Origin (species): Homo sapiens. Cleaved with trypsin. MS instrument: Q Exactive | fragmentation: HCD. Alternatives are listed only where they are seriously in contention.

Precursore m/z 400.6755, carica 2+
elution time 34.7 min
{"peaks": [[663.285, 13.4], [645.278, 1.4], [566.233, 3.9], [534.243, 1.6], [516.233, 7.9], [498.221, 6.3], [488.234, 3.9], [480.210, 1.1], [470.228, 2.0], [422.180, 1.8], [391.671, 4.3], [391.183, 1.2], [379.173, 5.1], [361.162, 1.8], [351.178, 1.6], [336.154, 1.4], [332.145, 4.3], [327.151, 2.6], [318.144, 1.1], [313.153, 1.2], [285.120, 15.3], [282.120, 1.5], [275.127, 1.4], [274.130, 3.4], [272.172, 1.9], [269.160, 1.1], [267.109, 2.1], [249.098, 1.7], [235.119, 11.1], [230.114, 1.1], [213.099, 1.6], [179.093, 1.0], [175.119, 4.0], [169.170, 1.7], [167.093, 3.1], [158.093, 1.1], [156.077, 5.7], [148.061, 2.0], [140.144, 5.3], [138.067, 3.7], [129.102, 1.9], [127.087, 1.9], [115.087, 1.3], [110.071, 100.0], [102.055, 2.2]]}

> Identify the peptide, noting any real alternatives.
1. HPGSHHE | 95%

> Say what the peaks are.
imm. E = 102.06, imm. H = 110.07, y_1+ = 148.06, b_2+ = 235.12, y_2-H2O+ = 267.11, b_3-H2O+ = 274.13, internal-HH = 275.13, internal-GSH = 282.12, y_2+ = 285.12, b_6-H2O++ = 318.14, b_6++ = 327.15, y_6++ = 332.15, a_4+ = 351.18, b_4-H2O+ = 361.16, b_4+ = 379.17, p-H2O++ = 391.67, y_3+ = 422.18, a_5+ = 488.23, b_5-H2O+ = 498.22, b_5+ = 516.23, y_5+ = 566.23, y_6-H2O+ = 645.28, y_6+ = 663.29

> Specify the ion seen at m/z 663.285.
m/z 663.285 is y_6+: the last 6 residues (PGSHHE), charge 1+.

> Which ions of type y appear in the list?
y1, y2, y3, y5 and y6.